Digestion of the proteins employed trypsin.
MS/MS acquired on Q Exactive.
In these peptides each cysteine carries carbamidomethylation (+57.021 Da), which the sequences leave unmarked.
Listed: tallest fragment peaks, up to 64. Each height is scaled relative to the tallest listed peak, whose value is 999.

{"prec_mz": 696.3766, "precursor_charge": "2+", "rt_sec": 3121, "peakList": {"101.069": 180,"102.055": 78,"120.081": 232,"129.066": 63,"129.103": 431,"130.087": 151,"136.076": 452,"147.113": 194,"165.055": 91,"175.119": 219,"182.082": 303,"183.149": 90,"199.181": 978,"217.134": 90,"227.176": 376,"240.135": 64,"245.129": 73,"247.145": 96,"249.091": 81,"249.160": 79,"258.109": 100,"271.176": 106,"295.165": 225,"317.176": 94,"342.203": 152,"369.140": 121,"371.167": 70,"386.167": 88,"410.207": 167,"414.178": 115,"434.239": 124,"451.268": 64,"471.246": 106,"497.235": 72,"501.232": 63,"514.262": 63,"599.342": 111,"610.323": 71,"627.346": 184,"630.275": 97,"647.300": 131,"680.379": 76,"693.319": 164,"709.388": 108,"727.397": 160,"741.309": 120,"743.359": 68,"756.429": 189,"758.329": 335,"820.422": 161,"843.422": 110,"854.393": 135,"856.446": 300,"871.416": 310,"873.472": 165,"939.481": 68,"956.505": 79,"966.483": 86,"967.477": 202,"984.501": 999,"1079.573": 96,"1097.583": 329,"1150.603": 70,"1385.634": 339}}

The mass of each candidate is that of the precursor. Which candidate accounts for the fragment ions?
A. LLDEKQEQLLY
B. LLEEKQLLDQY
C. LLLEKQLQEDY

LLDEKQEQLLY, choice A.

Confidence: 0.99
Ions assigned: 182.082 (y1); 295.165 (y2); 227.176 (b2); 342.203 (b3); 471.246 (b4); 599.342 (b5); 727.397 (b6); 856.446 (b7); 984.501 (b8); 1097.583 (b9); 709.388 (b6-H2O); 966.483 (b8-H2O); 967.477 (b8-NH3); 1079.573 (b9-H2O); 199.181 (a2); 956.505 (a8); 258.109 (int QE); 386.167 (int QEQ); 501.232 (int DEKQ); 514.262 (int KQEQ); 102.055 (imm(E)); 136.076 (imm(Y))